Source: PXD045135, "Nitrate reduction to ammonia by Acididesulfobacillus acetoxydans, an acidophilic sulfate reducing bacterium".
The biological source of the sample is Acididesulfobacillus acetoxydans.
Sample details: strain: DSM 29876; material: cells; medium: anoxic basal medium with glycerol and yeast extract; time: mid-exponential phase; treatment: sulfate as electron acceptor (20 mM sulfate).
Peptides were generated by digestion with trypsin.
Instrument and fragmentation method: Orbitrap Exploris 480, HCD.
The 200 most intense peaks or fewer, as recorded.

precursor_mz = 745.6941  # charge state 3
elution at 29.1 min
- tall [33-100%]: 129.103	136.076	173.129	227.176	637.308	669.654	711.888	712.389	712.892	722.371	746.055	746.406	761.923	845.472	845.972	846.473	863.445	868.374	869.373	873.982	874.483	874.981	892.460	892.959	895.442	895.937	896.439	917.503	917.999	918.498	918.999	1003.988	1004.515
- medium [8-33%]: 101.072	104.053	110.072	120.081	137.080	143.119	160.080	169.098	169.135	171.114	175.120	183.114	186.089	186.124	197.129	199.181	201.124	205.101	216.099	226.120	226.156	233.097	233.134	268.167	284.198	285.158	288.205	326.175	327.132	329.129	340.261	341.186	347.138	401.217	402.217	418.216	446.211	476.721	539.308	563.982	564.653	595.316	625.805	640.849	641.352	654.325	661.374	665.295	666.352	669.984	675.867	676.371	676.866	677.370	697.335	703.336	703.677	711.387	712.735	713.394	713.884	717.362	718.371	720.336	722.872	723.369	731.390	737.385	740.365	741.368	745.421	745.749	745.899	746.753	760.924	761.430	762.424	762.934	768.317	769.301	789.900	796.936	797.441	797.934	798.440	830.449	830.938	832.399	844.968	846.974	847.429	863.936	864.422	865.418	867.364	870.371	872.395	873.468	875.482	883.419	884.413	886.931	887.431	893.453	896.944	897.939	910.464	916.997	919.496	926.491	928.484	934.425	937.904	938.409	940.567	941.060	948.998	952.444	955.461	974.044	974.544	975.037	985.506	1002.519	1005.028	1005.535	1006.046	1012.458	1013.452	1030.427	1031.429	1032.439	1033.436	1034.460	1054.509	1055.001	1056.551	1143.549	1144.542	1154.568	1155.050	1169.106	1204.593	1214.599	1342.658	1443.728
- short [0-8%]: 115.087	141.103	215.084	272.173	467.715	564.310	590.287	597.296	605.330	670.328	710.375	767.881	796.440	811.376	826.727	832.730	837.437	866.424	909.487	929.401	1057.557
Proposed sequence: MTNVPVEMEM(ox)NLLGNDRQK (60%) / MTNVPVEM(ox)EMNLLGNDRQK (30%)
Protein's organism: Acididesulfobacillus acetoxydans | Observed mass: 2234.060 Da
Identified fragments, assuming the first: y6 717.36 | y7 830.45 | y10 1204.59 | y15++ 895.44 | b2 233.10 | b3 347.14 | b4 446.21 | y1-H2O 129.10 | y8-NH3 926.49 | y15-NH3++ 886.93 | b2-H2O 215.08 | b3-H2O 329.13 | b8-H2O 884.41 | b9-H2O 1013.45 | a2 205.10 | a4 418.22 | Q immonium 101.07 | M immonium 104.05 | y6 isotope 718.37 | y15-NH3++ isotope 887.43 | y15++ isotope 895.94 | y15++ 2nd isotope 896.44 | y15++ 3rd isotope 896.94
Probable second peptide in the scan: ILLLPKDPNDDKNVIMEIR, charge 3, m/z 746.09; its peaks: y1 175.12 | b2 227.18 | y2 288.21 | b3 340.26 | y5 661.37 | y7 874.48 | y12 1443.73